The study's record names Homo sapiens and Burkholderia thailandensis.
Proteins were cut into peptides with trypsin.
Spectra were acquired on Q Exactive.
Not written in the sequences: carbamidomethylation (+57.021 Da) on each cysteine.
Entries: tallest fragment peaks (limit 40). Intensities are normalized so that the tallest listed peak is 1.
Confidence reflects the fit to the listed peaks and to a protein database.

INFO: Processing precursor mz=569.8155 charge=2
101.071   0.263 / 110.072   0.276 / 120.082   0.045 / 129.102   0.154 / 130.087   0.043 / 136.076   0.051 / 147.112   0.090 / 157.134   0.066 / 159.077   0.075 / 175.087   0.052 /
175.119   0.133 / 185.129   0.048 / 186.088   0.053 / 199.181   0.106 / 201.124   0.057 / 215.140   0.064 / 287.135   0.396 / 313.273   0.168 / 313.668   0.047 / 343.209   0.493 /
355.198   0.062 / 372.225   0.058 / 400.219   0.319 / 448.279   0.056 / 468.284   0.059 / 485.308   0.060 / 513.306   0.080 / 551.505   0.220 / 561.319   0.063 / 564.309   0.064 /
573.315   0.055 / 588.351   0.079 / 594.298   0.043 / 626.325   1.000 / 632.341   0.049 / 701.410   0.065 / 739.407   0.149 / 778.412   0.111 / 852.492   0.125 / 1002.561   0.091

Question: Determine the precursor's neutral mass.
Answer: Subtract 1.00728 from the m/z and multiply the result by 2: 1137.616 Da.

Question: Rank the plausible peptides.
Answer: TGQLIPADPAR, probability 0.99

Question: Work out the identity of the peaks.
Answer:
ion	m/z
y6	626.325
y3	343.209
b3	287.135
b4	400.219
imm Q	101.071
y7	739.407
y1	175.119
y8	852.492
b8-18	778.412
b5	513.306
b2	159.077
a5	485.308
a4	372.225
internal GQ	186.088
y6(2+)	313.668

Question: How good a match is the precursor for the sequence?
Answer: Computed m/z 569.8144, giving +2.0 ppm error.

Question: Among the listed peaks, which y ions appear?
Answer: y1, y3, y6, y7 and y8.